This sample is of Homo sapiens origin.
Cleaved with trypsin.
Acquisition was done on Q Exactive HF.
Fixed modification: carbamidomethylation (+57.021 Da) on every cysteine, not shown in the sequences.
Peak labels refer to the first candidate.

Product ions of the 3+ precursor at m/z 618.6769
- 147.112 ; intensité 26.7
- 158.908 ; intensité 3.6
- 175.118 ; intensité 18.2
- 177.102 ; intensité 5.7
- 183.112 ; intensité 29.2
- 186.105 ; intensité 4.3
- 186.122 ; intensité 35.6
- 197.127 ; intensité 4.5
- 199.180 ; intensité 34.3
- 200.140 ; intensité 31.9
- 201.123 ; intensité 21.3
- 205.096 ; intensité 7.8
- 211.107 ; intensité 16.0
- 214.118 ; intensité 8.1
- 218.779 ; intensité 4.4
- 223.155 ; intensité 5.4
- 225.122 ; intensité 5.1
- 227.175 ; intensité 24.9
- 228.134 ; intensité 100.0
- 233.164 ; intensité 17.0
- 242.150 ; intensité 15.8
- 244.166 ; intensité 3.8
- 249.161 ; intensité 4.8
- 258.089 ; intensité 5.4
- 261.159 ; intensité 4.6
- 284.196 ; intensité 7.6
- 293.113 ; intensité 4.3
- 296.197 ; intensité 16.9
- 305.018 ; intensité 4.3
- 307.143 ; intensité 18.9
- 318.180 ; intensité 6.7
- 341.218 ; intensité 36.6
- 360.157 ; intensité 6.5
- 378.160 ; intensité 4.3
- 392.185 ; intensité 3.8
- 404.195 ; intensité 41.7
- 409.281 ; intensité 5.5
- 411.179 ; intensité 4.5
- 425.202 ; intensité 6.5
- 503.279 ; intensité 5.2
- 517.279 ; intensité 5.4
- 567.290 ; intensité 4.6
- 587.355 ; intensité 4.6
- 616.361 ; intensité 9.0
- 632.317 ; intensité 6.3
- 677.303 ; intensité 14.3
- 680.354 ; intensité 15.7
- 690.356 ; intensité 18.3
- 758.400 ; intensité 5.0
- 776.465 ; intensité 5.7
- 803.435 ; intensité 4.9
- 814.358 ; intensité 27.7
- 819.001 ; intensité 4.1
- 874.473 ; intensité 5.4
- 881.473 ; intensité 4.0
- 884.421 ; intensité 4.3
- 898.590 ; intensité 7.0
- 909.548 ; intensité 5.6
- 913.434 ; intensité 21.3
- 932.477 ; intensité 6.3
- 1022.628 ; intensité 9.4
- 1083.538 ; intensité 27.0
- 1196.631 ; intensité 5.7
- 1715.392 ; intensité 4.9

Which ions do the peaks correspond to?
y1 +K at 147.112, y2 +C at 307.143, y3 +P at 404.195, y4 +L at 517.279, y5 +C at 677.303, y7 +VH at 913.434, y9 +GL at 1083.538, y10 +L at 1196.631, b2 +IN at 228.134, b3 +L at 341.218, b2-NH3 at 211.107, b10-H2O at 1022.628, a2 at 200.140, int(GF-CO) at 177.102, int(LL-CO) at 199.180, int(GF) at 205.096, int(LL) at 227.175, int(FL-CO) at 233.164, int(PC) at 258.089, int(FL) at 261.159, int(LLG) at 284.196, int(LGF) at 318.180, int(HCL) at 411.179

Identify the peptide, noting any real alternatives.
INLLGFLGLVHCLPCK, 0.99

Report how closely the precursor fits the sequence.
By calculation the m/z is 618.6758, which means an error of +1.8 ppm.

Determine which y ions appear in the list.
y1, y2, y3, y4, y5, y7, y9 and y10.

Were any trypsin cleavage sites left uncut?
No missed cleavages.

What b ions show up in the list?
b2 and b3.